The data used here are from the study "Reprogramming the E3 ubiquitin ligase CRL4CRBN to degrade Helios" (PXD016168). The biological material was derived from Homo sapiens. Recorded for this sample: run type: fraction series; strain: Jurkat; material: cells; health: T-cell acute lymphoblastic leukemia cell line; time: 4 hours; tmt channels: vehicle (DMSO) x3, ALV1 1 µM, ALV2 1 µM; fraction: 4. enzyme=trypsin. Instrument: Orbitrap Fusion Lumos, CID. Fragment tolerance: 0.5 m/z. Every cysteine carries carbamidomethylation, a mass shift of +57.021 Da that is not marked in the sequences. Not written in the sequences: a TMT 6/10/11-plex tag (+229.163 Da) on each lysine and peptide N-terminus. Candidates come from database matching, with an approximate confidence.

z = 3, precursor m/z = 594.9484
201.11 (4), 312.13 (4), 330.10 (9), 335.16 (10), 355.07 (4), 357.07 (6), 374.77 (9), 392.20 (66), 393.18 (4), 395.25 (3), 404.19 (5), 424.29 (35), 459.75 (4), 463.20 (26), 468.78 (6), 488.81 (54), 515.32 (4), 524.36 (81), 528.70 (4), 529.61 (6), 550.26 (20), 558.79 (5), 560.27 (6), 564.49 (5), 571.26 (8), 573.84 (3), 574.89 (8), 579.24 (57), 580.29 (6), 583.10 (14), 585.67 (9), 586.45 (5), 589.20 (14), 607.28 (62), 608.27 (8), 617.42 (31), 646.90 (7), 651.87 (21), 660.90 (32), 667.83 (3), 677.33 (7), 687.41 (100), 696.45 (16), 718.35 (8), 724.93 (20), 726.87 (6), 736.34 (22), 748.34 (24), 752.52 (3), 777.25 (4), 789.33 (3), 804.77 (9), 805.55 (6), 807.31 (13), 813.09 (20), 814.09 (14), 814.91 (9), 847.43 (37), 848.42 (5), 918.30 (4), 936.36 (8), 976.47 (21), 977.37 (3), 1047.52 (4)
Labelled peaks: [(687.41, "b12-H2O++"), (524.36, "b8++"), (392.20, "y3"), (607.28, "y6"), (488.81, "b7++"), (847.43, "b6"), (424.29, "b6++"), (660.90, "b11++"), (617.42, "b10++"), (463.20, "y4"), (748.34, "b5"), (736.34, "y7"), (976.47, "b7"), (651.87, "b11-H2O++"), (724.93, "b13++"), (550.26, "y5"), (696.45, "b12++"), (807.31, "y8"), (335.16, "y2"), (804.77, "b14++"), (374.77, "b5++"), (936.36, "y9"), (677.33, "b4"), (468.78, "y9++"), (404.19, "y8++"), (848.42, "b6 isotope"), (393.18, "y3 isotope"), (1047.52, "b8"), (515.32, "b8-H2O++"), (977.37, "b7 isotope"), (789.33, "y8-H2O")]
Matches:
#1 NGFEAVEAEGSAGCR: secure
Mods: only the fixed ones; Chemical formula: C70[13C]4H116N21[15N]O27S; Mass error: +1.6 ppm; Intensity explained: 73%; Backbone bonds with an ion: 11 of 14; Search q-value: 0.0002; Protein match: rRNA N(6)-adenosine-methyltransferase ZCCHC4 (ZCCHC4, Q9H5U6); Position in protein: 6-20